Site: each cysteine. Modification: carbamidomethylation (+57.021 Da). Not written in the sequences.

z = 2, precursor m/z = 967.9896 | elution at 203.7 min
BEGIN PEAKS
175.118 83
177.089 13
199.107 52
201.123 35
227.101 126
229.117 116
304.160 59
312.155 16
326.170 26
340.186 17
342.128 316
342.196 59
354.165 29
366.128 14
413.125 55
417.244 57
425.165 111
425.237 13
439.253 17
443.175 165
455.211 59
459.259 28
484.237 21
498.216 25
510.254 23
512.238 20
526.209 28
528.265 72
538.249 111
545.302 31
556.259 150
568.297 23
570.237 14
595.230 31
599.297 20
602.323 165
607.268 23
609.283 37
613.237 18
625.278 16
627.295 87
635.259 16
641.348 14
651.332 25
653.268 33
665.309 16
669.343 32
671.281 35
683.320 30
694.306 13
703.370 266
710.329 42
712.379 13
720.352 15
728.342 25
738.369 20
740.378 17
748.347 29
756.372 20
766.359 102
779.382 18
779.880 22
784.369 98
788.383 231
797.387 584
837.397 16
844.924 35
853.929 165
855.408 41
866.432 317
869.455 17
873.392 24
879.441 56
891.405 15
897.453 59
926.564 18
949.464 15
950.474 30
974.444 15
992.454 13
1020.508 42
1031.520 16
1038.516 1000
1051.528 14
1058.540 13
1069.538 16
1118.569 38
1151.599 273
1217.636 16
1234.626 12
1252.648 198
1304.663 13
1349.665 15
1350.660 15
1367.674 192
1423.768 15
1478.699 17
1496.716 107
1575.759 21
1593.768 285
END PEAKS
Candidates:
  LDLPEDTIATYTGQLER (firm)
Modified residues: none
Formula: C84H135N21O31
Theoretical neutral mass: 1933.9633 Da
Error: +0.7 ppm
Bonds covered: 14 of 16
Ions assigned: [(175.118, "y1"), (199.107, "int. PE-CO"), (201.123, "a2"), (227.101, "int. PE"), (229.117, "b2"), (304.160, "y2"), (326.170, "int. DLP"), (340.186, "int. LPE"), (342.128, "int. PED"), (417.244, "y3"), (439.253, "b4"), (443.175, "int. PEDT"), (455.211, "int. DLPE"), (545.302, "y4"), (556.259, "int. PEDTI"), (568.297, "b5"), (602.323, "y5"), (627.295, "int. PEDTIA"), (665.309, "b6-H2O"), (683.320, "b6"), (703.370, "y6"), (756.372, "a7"), (766.359, "b7-H2O"), (784.369, "b7"), (788.383, "y14-H2O 2+"), (797.387, "y14 2+"), (844.924, "y15-H2O 2+"), (853.929, "y15 2+"), (866.432, "y7"), (869.455, "a8"), (879.441, "b8-H2O"), (897.453, "b8"), (949.464, "y8-H2O"), (950.474, "b9-H2O"), (1020.508, "y9-H2O"), (1038.516, "y9"), (1051.528, "b10-H2O"), (1069.538, "b10"), (1151.599, "y10"), (1234.626, "y11-H2O"), (1252.648, "y11"), (1349.665, "y12-H2O"), (1350.660, "y12-H2O isotope"), (1367.674, "y12"), (1478.699, "y13-H2O"), (1496.716, "y13"), (1575.759, "y14-H2O"), (1593.768, "y14")]

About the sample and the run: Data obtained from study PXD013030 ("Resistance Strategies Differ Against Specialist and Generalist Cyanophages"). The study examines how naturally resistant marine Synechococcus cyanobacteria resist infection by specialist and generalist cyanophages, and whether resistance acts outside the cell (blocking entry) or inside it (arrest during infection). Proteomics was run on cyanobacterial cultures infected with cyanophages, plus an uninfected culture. Experimental condition: organism: Synechococcus; treatment: cyanophage infection. Proteolysis was carried out with trypsin. For these measurements the instrument was Q Exactive and fragmentation was done by HCD.